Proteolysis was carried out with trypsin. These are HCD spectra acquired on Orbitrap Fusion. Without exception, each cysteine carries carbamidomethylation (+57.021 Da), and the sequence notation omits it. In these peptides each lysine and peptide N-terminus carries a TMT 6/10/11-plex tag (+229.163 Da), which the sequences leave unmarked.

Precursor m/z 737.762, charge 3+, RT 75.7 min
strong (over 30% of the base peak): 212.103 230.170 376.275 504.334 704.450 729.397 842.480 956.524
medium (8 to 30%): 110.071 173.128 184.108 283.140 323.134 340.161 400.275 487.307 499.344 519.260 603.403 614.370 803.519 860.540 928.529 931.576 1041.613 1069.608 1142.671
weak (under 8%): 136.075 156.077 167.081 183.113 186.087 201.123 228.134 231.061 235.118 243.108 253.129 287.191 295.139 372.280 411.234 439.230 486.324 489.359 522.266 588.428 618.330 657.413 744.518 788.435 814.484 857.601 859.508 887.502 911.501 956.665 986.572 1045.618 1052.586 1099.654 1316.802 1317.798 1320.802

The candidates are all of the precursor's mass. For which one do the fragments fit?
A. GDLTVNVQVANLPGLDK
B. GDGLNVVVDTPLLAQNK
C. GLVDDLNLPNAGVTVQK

It is C, GLVDDLNLPNAGVTVQK.

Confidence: confident, 99%
Annotation:
| m/z | ion |
|---|---|
| 376.275 | y1 +K |
| 504.334 | y2 +Q |
| 603.403 | y3 +V |
| 704.450 | y4 +T |
| 803.519 | y5 +V |
| 860.540 | y6 +G |
| 931.576 | y7 +A |
| 1045.618 | y8 +N |
| 1142.671 | y9 +P |
| 287.191 | b1 +G |
| 400.275 | b2 +L |
| 499.344 | b3 +V |
| 614.370 | b4 +D |
| 729.397 | b5 +D |
| 842.480 | b6 +L |
| 956.524 | b7 +N |
| 1069.608 | b8 +L |
| 486.324 | y2-H2O |
| 487.307 | y2-NH3 |
| 1052.586 | b8-NH3 |
| 372.280 | a2 |
| 814.484 | a6 |
| 928.529 | a7 |
| 1041.613 | a8 |
| 173.128 | internal VT-CO |
| 183.113 | internal VT-H2O |
| 184.108 | internal PN-CO |
| 186.087 | internal NA |
| 201.123 | internal VT |
| 212.103 | internal PN |
| 228.134 | internal LN |
| 231.061 | internal DD |
| 243.108 | internal NAG |
| 283.140 | internal PNA |
| 340.161 | internal PNAG |
| 439.230 | internal NLPN |
| 230.170 | intact tag |